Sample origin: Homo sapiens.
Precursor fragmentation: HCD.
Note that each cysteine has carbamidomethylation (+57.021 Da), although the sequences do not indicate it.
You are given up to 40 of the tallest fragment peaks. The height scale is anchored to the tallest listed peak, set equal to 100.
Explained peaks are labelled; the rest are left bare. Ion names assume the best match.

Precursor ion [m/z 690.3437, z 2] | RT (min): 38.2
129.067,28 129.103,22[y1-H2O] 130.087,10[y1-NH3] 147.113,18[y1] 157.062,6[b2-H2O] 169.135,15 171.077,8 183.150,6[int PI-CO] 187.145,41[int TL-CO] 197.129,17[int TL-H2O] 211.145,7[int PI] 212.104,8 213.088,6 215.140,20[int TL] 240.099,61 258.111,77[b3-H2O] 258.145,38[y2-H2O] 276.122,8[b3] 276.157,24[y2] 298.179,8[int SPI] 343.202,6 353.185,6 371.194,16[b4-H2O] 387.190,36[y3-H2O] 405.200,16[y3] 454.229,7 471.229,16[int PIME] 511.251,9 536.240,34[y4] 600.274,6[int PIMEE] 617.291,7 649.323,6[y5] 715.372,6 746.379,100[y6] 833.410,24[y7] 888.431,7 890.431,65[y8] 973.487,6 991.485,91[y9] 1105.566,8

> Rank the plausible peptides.
SSTLTGSPIMEEK
Certainty: 99%

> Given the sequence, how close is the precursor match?
The error is +5.7 ppm relative to the theoretical m/z of 690.3398.

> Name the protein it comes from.
Angiomotin (AMOT, Q4VCS5), residues 802 to 814.